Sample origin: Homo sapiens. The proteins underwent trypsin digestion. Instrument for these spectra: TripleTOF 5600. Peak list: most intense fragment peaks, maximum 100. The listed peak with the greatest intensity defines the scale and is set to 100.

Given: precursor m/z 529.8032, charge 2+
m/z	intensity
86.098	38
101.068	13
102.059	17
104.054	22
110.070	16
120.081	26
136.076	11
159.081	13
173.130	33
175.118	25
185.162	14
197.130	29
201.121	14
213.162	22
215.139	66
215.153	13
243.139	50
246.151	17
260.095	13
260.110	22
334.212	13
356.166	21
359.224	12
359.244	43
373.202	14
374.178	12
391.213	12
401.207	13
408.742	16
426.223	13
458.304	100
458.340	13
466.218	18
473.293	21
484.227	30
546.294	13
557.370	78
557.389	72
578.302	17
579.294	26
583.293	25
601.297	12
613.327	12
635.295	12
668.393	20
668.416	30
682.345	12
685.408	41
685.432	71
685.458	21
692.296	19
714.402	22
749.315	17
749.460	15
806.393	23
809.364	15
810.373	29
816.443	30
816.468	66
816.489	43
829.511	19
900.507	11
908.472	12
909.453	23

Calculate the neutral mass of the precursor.
From (m/z − 1.00728) × 2 we get 1057.592 Da.

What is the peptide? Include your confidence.
ELMQVVLAR (99%)

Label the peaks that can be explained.
y1 +R (175.118), y3 +LA (359.244), y4 +V (458.304), y5 +V (557.370), y6 +Q (685.432), y7 +M (816.468), y7^2 (408.742), b2 +EL (243.139), b3 +M (374.178), b5 +QV (601.297), y6-NH3 (668.416), b3-H2O (356.166), b4-H2O (484.227), b5-H2O (583.293), a2 (215.139), imm L/I (86.098), imm M (104.054)